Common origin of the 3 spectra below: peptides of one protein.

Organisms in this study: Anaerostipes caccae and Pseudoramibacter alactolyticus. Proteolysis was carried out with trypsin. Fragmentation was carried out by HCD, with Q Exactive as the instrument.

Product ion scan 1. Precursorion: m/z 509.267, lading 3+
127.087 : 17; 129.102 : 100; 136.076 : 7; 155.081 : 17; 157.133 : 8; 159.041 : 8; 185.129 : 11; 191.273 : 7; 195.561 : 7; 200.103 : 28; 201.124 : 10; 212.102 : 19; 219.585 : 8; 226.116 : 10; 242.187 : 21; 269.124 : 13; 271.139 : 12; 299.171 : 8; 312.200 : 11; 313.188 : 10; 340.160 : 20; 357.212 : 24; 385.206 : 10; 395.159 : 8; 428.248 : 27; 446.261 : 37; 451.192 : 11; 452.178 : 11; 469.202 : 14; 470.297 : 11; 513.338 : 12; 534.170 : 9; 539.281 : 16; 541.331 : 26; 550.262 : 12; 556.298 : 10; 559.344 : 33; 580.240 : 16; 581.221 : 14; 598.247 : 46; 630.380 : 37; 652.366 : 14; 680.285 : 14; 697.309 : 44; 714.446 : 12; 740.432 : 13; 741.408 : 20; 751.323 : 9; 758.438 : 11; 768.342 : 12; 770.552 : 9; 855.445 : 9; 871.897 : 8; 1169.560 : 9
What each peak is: y4 = 446.261, y5 = 559.344, y6 = 630.380, y7 = 758.438, b2 = 155.081, b3 = 269.124, b4 = 340.160, b5 = 469.202, b6 = 598.247, b7 = 697.309, b8 = 768.342, y2-H2O = 185.129, y4-H2O = 428.248, y5-H2O = 541.331, y7-H2O = 740.432, y7-NH3 = 741.408, b5-H2O = 451.192, b5-NH3 = 452.178, b6-H2O = 580.240, b6-NH3 = 581.221, b7-NH3 = 680.285, b8-NH3 = 751.323, a2 = 127.087, AQ internal = 200.103, PN internal = 212.102, LK internal = 242.187, AQA internal = 271.139, VAQ internal = 299.171, QAL internal = 313.188, LKD internal = 357.212, LKDL internal = 470.297
Best candidate: GPNAEEVAQALKDLA
Match probability: 0.99

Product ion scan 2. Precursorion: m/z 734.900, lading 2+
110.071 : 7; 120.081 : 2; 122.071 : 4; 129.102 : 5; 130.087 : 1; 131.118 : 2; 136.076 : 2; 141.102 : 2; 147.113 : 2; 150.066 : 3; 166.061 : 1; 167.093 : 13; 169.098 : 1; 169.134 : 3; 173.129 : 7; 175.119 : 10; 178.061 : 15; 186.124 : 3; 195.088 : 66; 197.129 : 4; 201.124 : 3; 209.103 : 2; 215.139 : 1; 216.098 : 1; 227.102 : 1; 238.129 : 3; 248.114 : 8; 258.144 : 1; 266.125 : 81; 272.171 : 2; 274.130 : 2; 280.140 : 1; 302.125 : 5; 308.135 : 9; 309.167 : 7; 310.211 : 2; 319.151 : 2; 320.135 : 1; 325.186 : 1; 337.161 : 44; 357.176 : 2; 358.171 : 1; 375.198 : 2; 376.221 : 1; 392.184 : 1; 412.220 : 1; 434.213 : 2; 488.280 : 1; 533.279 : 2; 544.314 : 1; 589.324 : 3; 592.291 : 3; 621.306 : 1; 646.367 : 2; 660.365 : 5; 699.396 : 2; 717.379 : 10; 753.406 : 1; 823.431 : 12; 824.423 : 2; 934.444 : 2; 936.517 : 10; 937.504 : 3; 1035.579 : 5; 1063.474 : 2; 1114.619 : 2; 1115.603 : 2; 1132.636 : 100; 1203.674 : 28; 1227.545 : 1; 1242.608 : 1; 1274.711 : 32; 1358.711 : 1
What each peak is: y1 = 175.119, y3 = 375.198, y4 = 488.280, y6 = 660.365, y7 = 823.431, y7++ = 412.220, y8 = 936.517, y9 = 1035.579, y10 = 1132.636, y11 = 1203.674, y12 = 1274.711, b2 = 195.088, b3 = 266.125, b4 = 337.161, b5 = 434.213, b6 = 533.279, b7 = 646.367, y3-NH3 = 358.171, y10-H2O = 1114.619, y10-NH3 = 1115.603, b3-H2O = 248.114, b4-H2O = 319.151, a2 = 167.093, a3 = 238.129, a4 = 309.167, AP-CO internal = 141.102, AP internal = 169.098, PV-CO internal = 169.134, PV internal = 197.129, HA internal = 209.103, TL internal = 215.139, HAA internal = 280.140, PVL internal = 310.211, VLY internal = 376.221, PVLYA internal = 544.314, H immonium = 110.071, Y immonium = 136.076
Best candidate: GHAAPVLYATLAER
Match probability: 0.99

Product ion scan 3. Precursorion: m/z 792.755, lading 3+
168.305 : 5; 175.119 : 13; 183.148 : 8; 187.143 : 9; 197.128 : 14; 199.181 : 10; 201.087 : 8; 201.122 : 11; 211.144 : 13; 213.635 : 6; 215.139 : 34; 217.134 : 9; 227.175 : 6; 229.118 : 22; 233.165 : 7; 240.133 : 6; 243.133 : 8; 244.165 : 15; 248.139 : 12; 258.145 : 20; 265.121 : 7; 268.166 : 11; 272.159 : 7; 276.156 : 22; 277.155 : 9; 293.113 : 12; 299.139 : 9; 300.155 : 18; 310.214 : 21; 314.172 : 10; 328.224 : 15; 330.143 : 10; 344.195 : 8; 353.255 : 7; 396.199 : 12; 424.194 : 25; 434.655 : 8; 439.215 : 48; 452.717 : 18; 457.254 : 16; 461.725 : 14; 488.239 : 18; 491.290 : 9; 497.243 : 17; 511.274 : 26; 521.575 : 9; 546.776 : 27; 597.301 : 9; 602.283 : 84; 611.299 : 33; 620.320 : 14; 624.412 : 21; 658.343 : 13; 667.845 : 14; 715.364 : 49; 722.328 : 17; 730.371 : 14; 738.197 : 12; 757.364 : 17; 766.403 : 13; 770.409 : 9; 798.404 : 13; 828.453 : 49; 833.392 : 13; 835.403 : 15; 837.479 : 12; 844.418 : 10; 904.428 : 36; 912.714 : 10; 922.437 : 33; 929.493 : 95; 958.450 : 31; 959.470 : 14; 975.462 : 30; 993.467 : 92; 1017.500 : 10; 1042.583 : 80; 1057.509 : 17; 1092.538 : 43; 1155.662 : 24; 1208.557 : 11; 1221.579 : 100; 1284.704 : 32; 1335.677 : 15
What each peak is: y2 = 276.156, y3 = 439.215, y4 = 602.283, y5 = 715.364, y6 = 828.453, y7 = 929.493, y8 = 1042.583, y9 = 1155.662, y10 = 1284.704, b5 = 424.194, b9 = 722.328, b10 = 835.403, b11 = 922.437, b11++ = 461.725, b12 = 993.467, b12++ = 497.243, b13 = 1092.538, b13++ = 546.776, b14 = 1221.579, b14++ = 611.299, b15++ = 667.845, y2-H2O = 258.145, b11-H2O = 904.428, b11-H2O++ = 452.717, b12-H2O = 975.462, b12-H2O++ = 488.239, a5 = 396.199, LT-CO internal = 187.143, LT-H2O internal = 197.128, IL-CO internal = 199.181, SL internal = 201.122, LT internal = 215.139, IL internal = 227.175, VE internal = 229.118, EI internal = 243.133, YE-CO internal = 265.121, LSA internal = 272.159, LY internal = 277.155, YE internal = 293.113, AVE internal = 300.155, ILT-H2O internal = 310.214, ILT internal = 328.224, TLLY internal = 491.290
Best candidate: AASGHPGGSLSAVEILTLLYYEK
Match probability: 0.99

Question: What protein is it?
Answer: Transketolase, thiamine diphosphate binding domain protein (HMP0721_1323, E6MH38, Pseudoramibacter alactolyticus).

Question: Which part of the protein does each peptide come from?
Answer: AASGHPGGSLSAVEILTLLYYEK (34-56), GHAAPVLYATLAER (77-90), GPNAEEVAQALKDLA (266-280).

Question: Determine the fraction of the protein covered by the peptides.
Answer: The peptides include 52 of the 280 residues of the protein (19%).